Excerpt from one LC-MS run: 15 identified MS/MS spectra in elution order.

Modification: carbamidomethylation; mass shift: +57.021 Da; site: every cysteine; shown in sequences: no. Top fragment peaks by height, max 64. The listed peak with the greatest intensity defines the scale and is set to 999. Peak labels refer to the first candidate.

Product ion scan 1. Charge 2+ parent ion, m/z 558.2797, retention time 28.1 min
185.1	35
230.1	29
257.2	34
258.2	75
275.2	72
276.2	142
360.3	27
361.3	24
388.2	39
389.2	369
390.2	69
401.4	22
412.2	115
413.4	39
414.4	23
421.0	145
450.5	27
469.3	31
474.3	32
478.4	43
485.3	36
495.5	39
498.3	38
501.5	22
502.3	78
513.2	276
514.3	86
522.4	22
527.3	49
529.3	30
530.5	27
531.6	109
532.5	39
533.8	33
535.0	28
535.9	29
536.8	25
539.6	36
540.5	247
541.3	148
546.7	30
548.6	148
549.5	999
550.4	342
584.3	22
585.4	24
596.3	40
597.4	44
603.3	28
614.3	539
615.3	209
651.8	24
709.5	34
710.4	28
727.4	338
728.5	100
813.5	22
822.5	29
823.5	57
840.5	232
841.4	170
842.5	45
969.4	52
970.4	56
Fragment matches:
275.2: y2 +QK
412.2: y3 +H
513.2: y4 +T
614.3: y5 +T
727.4: y6 +L
840.5: y7 +L
421.0: y7^2
276.2: b2 +CD
389.2: b3 +L
502.3: b4 +L
603.3: b5 +T
841.4: b7 +TH
969.4: b8 +Q
596.3: y5-H2O
597.4: y5-NH3
709.5: y6-H2O
822.5: y7-H2O
585.4: b5-H2O
549.5: parent-H2O^2
390.2: b3+i
413.4: y3+i
514.3: y4+i
615.3: y5+i
728.5: y6+i
842.5: b7+i
Potential peptides:
* CDLLTTHQK, probability 99%
Formula: C46H78N14O16S
Error: +0.7 ppm
Share of listed intensity explained: 67%

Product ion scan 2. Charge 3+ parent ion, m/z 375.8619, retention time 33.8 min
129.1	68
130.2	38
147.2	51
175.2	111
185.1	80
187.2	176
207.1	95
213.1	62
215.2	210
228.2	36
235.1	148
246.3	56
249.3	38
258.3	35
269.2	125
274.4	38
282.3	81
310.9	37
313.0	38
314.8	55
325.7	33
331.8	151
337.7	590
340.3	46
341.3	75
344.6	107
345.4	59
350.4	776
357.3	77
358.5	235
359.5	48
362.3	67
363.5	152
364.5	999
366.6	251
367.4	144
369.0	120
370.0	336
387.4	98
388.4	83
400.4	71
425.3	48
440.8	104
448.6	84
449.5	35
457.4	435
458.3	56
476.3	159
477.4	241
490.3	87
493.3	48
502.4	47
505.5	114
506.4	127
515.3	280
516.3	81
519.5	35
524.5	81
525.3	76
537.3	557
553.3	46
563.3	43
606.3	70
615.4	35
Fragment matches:
147.2: y1 +K
246.3: y2 +V
476.3: y4 +MV
350.4: y6^2 +HS
400.4: y7^2 +V
457.4: y8^2 +N
337.7: y9^3 +P
213.1: b2 +DP
325.7: b6^2
440.8: b8^2 +MV
490.3: b9^2 +V
185.1: a2
282.3: b5^2 or y5^2
370.0: parent-H2O^3
Potential peptides:
* DPNVHSMVVK, probability 99%
Formula: C48H80N14O15S
Error: -0.8 ppm
Share of listed intensity explained: 33%

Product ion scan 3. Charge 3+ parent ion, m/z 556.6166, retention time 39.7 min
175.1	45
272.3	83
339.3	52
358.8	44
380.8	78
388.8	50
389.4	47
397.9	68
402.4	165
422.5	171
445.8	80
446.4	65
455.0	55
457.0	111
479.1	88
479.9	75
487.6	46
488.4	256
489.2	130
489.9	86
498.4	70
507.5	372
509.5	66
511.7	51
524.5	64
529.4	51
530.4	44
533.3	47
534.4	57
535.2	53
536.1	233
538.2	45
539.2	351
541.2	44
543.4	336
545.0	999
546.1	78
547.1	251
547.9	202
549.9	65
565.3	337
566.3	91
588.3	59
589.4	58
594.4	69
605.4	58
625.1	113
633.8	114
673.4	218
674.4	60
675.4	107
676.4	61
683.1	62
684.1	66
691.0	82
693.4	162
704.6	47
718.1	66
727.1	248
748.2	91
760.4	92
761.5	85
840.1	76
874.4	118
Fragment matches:
175.1: y1 +R
402.4: y3 +NI
565.3: y4 +Y
693.4: y5 +Q
498.4: y8^2 +SNT
605.4: y10^2 +TI
673.4: b7
760.4: b8 +S
380.8: b8^2
874.4: b9 +N
488.4: b10^2 +T
691.0: b13^2 +QYN
445.8: y7-H2O^2
543.4: b11-H2O^2
633.8: b12^2 or y11^2
675.4: y5-H2O or y12-H2O^2
566.3: y4+i
674.4: b7+i
Potential peptides:
* KGDTGTISNTQYNIR, probability 99%
Formula: C69H114N22O26
Error: +0.3 ppm
Share of listed intensity explained: 32%

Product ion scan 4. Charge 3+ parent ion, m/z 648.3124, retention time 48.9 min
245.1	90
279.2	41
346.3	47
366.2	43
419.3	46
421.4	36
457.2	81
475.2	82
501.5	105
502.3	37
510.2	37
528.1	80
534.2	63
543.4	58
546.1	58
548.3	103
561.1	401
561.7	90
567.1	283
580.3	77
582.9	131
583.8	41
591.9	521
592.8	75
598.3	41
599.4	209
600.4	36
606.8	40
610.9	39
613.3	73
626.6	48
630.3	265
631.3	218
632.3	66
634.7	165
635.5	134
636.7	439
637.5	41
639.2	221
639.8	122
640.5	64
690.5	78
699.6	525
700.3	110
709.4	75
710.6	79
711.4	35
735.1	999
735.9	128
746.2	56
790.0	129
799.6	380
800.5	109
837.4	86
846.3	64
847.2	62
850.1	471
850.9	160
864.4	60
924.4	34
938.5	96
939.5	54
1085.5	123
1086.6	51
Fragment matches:
548.3: y5
501.5: y9^2
599.4: y11^2 +PV
634.7: y12^2 +A
699.6: y13^2 +E
735.1: y14^2 +A
799.6: y15^2 +E
850.1: y16^2 +T
567.1: y16^3
245.1: b2 +DE
346.3: b3 +T
475.2: b4 +E
546.1: b5 +A
746.2: b7 +EA
457.2: b4-H2O
924.4: b9-H2O
Potential peptides:
* DETEAEAPVPQVESGEKK, probability 90%
Formula: C81H131N21O34
Error: -0.7 ppm
Share of listed intensity explained: 42%

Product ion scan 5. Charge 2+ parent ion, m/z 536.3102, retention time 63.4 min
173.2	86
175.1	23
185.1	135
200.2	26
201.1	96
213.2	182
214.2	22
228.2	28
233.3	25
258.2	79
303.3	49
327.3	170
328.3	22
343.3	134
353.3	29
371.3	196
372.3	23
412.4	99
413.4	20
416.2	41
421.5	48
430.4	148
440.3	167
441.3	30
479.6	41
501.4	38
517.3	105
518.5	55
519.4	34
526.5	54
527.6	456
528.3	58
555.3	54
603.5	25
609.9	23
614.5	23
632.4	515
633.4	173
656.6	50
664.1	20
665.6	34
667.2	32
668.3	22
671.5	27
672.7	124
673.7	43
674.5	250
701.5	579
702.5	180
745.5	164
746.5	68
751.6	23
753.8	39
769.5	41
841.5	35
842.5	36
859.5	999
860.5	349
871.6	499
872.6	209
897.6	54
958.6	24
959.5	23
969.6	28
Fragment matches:
175.1: y1 +R
303.3: y2 +Q
416.2: y3 +L
517.3: y4 +T
632.4: y5 +D
745.5: y6 +I
859.5: y7 +N
430.4: y7^2
958.6: y8 +V
213.2: b2 +IV
327.3: b3 +N
440.3: b4 +I
555.3: b5 +D
769.5: b7 +TL
897.6: b8 +Q
614.5: y5-H2O
841.5: y7-H2O
842.5: y7-NH3
185.1: a2
527.6: parent-H2O^2
441.3: b4+i
633.4: y5+i
746.5: y6+i
860.5: y7+i
Potential peptides:
* IVNIDTLQR, probability 99%
Formula: C46H82N14O15
Error: -2.4 ppm
Share of listed intensity explained: 54%

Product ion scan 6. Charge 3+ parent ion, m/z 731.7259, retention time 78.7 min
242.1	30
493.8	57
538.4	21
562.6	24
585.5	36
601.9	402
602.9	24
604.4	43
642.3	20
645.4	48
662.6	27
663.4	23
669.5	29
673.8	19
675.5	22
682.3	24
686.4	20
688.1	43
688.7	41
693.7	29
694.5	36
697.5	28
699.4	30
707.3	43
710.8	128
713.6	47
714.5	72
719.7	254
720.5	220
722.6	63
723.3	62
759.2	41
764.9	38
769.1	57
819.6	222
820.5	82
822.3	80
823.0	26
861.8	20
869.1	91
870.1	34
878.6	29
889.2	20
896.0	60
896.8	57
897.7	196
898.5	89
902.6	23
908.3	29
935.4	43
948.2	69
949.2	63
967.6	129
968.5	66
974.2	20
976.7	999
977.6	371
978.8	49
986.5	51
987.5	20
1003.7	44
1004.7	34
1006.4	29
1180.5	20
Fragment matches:
986.5: y10
562.6: y11^2 +H
662.6: y13^2 +SL
719.7: y14^2 +N
769.1: y15^2 +V
819.6: y16^2 +T
869.1: y17^2 +V
897.7: y18^2 +G
948.2: y19^2 +T
976.7: y20^2 +G
242.1: b2 +LQ
604.4: b12^2
967.6: y20-H2O^2
538.4: b6-H2O
710.8: y14-NH3^2 or y14-H2O^2
987.5: y10+i
Potential peptides:
* LQGTGVTVNSLHPGSVATELGR, probability 99%
Formula: C93H157N29O32
Error: +0.4 ppm
Share of listed intensity explained: 46%

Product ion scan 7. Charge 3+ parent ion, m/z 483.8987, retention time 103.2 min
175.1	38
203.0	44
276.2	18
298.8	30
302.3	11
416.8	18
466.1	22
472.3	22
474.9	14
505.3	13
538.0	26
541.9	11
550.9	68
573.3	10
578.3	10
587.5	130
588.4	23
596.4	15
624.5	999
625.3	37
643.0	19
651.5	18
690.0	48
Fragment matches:
298.8: y5^2
550.9: y9^2
624.5: y10^2 +F
690.0: y11^2 +M
203.0: b2 +AM
175.1: a2
Potential peptides:
* AMFEFLDPSHQK, probability 90%
Formula: C66H96N16O19S
Error: -1.1 ppm
Share of listed intensity explained: 75%

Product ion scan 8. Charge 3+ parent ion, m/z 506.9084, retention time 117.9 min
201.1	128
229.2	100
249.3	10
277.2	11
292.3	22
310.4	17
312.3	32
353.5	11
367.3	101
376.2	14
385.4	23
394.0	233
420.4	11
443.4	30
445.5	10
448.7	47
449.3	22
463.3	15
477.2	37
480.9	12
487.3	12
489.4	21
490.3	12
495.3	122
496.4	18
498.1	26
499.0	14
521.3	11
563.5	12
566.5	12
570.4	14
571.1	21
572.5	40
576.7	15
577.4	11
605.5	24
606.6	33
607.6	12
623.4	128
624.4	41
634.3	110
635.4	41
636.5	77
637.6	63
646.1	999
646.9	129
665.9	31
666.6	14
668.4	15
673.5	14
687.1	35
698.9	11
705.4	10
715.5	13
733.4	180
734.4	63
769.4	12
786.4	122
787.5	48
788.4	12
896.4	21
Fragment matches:
495.3: y4
623.4: y5 +Q
312.3: y5^2
786.4: y6 +Y
394.0: y6^2
443.4: y7^2 +V
572.5: y9^2 +EE
646.1: y10^2 +F
229.2: b2 +DI
634.3: b5 +FEE
733.4: b6 +V
896.4: b7 +Y
448.7: b7^2
687.1: b11^2
292.3: y2-H2O
201.1: a2
367.3: y3 or b6^2
496.4: y4+i
624.4: y5+i
635.4: b5+i
734.4: b6+i
787.5: y6+i
Potential peptides:
* DIFEEVYQQGYK, probability 99%
Formula: C70H99N15O23
Error: -0.3 ppm
Share of listed intensity explained: 76%

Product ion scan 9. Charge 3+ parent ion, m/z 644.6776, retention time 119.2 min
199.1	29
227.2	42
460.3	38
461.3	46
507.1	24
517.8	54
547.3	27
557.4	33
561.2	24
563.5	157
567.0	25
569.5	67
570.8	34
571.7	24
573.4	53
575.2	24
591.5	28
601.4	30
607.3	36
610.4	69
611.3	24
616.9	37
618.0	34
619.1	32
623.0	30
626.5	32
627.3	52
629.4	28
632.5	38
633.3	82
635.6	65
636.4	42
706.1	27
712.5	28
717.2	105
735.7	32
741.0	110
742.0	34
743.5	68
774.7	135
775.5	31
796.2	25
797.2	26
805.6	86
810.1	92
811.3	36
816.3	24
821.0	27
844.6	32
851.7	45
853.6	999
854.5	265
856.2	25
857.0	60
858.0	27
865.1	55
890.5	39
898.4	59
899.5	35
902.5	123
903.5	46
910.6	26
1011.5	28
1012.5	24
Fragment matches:
805.6: y6
567.0: y9^2 +IDV
717.2: y12^2 +GNE
774.7: y13^2 +D
810.1: y14^2 +A
853.6: y15^2 +S
227.2: b2 +LL
557.4: b6
563.5: y15-H2O^3
Potential peptides:
* LLSADGNEIDVLFVDRR, probability 90%
Formula: C84H138N24O28
Error: -0.1 ppm
Share of listed intensity explained: 41%

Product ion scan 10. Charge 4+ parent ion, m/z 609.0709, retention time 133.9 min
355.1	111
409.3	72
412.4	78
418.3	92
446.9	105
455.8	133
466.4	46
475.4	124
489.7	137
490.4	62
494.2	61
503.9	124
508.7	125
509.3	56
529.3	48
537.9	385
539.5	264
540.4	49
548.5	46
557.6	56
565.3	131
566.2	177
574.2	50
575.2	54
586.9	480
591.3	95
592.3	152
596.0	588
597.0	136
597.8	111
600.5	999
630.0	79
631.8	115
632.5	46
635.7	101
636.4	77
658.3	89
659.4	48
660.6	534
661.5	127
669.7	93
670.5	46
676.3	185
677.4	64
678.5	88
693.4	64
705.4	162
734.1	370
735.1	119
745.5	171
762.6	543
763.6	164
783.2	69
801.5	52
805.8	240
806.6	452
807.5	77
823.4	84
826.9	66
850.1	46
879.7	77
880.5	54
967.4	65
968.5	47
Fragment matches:
503.9: y9^2
539.5: y10^2 +A
596.0: y11^2 +I
660.6: y12^2 +E
734.1: y13^2 +F
489.7: y13^3
762.6: y14^2 +G
508.7: y14^3
805.8: y15^2 +S
537.9: y15^3
879.7: y16^2 +F
586.9: y16^3
529.3: b5
676.3: b6 +F
823.4: b7 +F
967.4: b9 +SG
658.3: b6-H2O
705.4: b13-H2O^2
659.4: b6-H2O+i
677.4: b6+i
968.5: b9+i
Potential peptides:
* QDIATFFSGFEIAPHGIMKPVK, probability 99%
Formula: C114H173N27O30S
Error: -0.7 ppm
Share of listed intensity explained: 48%
Source protein: mitogen-activated protein kinase kinase (CGI_10009421, K1RIQ1)
Position in protein: 128-149

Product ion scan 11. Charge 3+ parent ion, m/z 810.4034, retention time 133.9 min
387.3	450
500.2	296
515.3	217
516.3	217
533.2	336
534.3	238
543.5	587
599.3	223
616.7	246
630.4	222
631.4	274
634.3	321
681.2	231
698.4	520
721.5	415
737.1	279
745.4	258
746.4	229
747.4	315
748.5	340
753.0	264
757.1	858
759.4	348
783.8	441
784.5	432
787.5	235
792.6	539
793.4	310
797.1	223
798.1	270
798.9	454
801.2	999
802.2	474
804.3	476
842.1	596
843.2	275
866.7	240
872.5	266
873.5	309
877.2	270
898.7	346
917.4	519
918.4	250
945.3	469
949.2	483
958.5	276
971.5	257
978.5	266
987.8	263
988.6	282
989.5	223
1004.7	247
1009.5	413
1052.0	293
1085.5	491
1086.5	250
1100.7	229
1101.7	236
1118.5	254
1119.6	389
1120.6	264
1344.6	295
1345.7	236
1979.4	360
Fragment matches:
533.2: y4
634.3: y5 +T
747.4: y6 +L
804.3: y7 +G
917.4: y8 +L
988.6: y9 +A
1085.5: y10 +P
543.5: y10^2
737.1: y13^2 +CIN
866.7: y16^2 +DGS
599.3: b5
698.4: b6 +V
1344.6: b12
721.5: b13^2 +P
757.1: b14^2 +A
842.1: b16^2 +LG
898.7: b17^2 +L
949.2: b18^2 +T
971.5: y9-NH3
1004.7: b19-H2O^2
918.4: y8+i
989.5: y9+i
1086.5: y10+i
1345.7: b12+i
Potential peptides:
* IGEIWVDGSCINPALGLTEEQK, probability 90%
Formula: C106H169N27O36S
Error: -2.5 ppm
Share of listed intensity explained: 41%

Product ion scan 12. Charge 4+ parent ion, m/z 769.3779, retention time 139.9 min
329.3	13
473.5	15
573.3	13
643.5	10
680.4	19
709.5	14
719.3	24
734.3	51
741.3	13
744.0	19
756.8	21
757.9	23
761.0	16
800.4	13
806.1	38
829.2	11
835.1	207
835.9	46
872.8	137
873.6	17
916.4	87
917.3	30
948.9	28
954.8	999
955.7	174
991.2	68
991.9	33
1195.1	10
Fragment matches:
719.3: y18^3
806.1: y20^3 +EM
835.1: y21^3 +S
872.8: y22^3 +L
916.4: y23^3 +M
954.8: y24^3 +D
329.3: b3 +NVD
991.2: b17^2
Potential peptides:
* NVDMLSEMVQEHDEPILQHLQDVQVK, probability 90%
Formula: C131H212N36O45S2
Error: -0.8 ppm
Share of listed intensity explained: 73%
Source protein: Nucleosome assembly protein 1-like 4 (CGI_10003086, K1QKW8)
Position in protein: 215-240

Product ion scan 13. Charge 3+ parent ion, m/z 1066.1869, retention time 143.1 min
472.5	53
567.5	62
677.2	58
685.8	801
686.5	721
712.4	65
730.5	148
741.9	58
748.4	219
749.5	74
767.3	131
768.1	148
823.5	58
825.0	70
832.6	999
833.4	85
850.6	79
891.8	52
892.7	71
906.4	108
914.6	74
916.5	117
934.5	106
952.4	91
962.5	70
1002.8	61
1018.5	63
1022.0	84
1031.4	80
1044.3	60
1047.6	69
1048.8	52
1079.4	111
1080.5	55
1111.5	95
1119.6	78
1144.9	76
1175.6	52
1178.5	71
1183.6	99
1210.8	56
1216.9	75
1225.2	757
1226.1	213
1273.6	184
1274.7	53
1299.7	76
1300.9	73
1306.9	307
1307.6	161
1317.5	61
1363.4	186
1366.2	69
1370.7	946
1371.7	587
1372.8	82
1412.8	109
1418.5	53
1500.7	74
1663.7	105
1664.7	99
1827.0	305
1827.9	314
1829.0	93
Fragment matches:
934.5: y8
1047.6: y9 +L
1273.6: y11 +PE
1370.7: y12 +P
685.8: y12^2
767.3: y13^2 +Y
1225.2: y21^2
1306.9: y22^2 +Y
1363.4: y23^2 +L
1412.8: y24^2 +V
748.4: b7
1299.7: b12
1500.7: b14 +SN
1663.7: b15 +Y
832.6: b15^2
1827.0: b16 +Y
962.5: b17^2 +P
1175.6: b21^2
916.5: y8-H2O
730.5: b7-H2O
741.9: b14-H2O^2
823.5: b15-H2O^2
749.5: b7+i
1274.7: y11+i
1371.7: y12+i
1664.7: b15+i
1827.9: b16+i
Potential peptides:
* LTGTVLYPDPEISNYYPPELSDEEVDLK, probability 90%
Formula: C145H218N30O51
Error: +0.0 ppm
Share of listed intensity explained: 66%
Source protein: Complex I-49kD (A0A8W8L925)
Position in protein: 54-81

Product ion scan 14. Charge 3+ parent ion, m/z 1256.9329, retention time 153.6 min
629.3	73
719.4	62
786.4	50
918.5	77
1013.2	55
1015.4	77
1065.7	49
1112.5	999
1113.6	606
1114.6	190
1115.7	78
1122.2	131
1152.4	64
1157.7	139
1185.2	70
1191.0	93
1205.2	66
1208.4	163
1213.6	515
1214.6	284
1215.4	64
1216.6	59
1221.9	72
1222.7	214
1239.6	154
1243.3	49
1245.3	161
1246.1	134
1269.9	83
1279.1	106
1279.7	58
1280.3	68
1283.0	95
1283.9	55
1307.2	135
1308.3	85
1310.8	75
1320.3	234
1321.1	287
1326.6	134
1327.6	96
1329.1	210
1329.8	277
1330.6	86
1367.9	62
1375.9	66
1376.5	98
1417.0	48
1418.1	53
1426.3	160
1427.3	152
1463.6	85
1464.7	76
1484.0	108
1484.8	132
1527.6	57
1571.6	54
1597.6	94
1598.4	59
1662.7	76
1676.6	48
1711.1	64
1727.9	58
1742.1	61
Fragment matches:
629.3: y5
1015.4: y9
1112.5: y10 +P
1213.6: y11 +T
1326.6: y12 +L
1463.6: y13 +H
1283.0: y22^2
1375.9: y24^2 +GE
1484.0: y26^2 +DT
1597.6: y28^2 +NL
1221.9: b21^2
1279.1: b22^2 +L
1329.1: b23^2 +T
786.4: b7-NH3
1320.3: b23-H2O^2
1426.3: y25^2 or b25^2
1113.6: y10+i
1214.6: y11+i
1327.6: y12+i
1464.7: y13+i
Potential peptides:
* EAVFENLDTGEKETFTYSMLHLTPPMSAPDELR, probability 90%
Formula: C166H254N40O56S2
Error: +1.9 ppm
Share of listed intensity explained: 49%

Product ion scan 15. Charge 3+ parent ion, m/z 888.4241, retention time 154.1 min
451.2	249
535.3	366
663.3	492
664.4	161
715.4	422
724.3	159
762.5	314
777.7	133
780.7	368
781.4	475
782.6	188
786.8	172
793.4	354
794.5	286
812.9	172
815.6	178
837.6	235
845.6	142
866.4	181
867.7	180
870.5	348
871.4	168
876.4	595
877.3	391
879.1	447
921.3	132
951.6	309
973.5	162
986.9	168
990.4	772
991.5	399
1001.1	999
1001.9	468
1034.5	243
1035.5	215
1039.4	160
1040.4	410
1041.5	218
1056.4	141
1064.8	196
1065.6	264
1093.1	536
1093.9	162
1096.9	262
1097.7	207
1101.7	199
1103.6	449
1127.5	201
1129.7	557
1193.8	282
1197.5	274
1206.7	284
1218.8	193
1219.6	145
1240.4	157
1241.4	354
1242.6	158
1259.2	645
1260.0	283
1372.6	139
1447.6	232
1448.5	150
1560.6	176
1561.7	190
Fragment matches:
535.3: y4
663.3: y5 +Q
762.5: y6 +V
876.4: y7 +N
990.4: y8 +N
1103.6: y9 +L
815.6: y13^2
1101.7: y18^2
921.3: b9
1034.5: b10 +I
1197.5: b11 +Y
1447.6: b13 +SY
724.3: b13^2
780.7: b14^2 +I
837.6: b15^2 +L
951.6: b17^2 +NN
1129.7: b20^2 +VQE
1193.8: b21^2 +Q
1259.2: b22^2 +M
973.5: y8-NH3
715.4: b13-H2O^2
664.4: y5+i
877.3: y7+i
991.5: y8+i
1448.5: b13+i
Potential peptides:
* SFGGISDQEIYSYILNNVQEQMK, probability 99%
Formula: C117H179N29O40S
Error: -3.0 ppm
Share of listed intensity explained: 45%

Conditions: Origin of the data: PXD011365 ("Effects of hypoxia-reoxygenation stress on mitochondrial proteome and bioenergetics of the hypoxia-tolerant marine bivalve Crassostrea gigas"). The sample comes from Magallana gigas. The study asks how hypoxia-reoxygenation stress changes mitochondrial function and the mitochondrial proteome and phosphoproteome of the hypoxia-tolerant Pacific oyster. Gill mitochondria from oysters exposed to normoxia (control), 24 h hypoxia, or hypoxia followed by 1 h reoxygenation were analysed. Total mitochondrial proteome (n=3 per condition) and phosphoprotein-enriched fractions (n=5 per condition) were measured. Sample details: material: gill mitochondria; extract: phosphoprotein-enriched mitochondrial proteins. Proteins were cut into peptides with trypsin. Fragmentation method: CID. MS2 resolution: low (0.5 m/z tolerance).